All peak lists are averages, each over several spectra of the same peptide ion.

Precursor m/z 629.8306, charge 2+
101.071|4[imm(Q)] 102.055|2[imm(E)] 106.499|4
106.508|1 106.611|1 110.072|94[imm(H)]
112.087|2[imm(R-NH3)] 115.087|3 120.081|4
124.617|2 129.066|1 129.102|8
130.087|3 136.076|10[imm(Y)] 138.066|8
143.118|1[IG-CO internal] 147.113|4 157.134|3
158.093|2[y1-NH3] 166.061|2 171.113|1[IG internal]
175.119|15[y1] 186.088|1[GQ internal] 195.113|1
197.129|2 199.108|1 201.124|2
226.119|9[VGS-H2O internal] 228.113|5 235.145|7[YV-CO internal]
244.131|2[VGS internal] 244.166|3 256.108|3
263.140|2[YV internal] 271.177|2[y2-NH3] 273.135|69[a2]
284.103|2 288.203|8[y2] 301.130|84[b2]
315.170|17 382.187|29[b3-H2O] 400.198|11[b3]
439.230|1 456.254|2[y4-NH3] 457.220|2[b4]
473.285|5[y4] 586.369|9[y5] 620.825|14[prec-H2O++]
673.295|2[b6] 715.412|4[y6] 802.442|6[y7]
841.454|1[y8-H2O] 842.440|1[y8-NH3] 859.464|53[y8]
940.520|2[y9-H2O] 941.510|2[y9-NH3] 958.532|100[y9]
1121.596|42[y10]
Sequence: HYVGSEIGQLR
P(correct): 0.99
Runners-up: n/a
Modified residues: none
Elemental formula: C55H87N17O17
Monoisotopic mass: 1257.6466 Da

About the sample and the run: Sampled organism(s): Escherichia coli. The data were collected using HCD fragmentation.